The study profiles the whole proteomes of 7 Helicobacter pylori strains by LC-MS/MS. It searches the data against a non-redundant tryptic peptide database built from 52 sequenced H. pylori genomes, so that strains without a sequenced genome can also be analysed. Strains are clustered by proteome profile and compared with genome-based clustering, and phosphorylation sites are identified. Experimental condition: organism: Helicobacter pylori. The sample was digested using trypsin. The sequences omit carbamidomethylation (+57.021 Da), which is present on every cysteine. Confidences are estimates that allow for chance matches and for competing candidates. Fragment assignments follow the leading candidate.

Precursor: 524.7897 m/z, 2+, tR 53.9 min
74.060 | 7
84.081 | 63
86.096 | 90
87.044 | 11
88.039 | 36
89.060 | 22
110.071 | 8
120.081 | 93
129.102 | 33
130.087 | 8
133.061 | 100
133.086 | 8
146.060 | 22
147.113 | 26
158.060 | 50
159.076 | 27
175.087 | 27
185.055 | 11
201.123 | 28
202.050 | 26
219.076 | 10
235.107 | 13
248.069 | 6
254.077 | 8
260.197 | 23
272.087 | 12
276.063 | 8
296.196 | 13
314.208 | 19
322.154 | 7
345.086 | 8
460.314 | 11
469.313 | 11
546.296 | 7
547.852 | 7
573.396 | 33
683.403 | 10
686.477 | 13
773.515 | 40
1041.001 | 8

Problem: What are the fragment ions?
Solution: 147.113 = y1 +K, 260.197 = y2 +L, 460.314 = y4 +SL, 573.396 = y5 +L, 686.477 = y6 +I, 773.515 = y7 +S, 276.063 = b2 +DC, 129.102 = y1-H2O, 130.087 = y1-NH3, 345.086 = b3-H2O, 88.039 = a1, 248.069 = a2, 296.196 = internal-SIL-H2O, 314.208 = internal-SIL, 84.081 = imm K-NH3, 86.096 = imm L/I

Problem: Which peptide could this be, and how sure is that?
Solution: DCSILSLLK
How sure: secure

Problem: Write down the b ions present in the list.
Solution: b2.

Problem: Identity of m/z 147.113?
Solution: Ion y1 is the peak at m/z 147.113: the last residue (K), charge 1+.

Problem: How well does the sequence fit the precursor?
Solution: With a calculated m/z of 524.7890, the error comes to +1.3 ppm.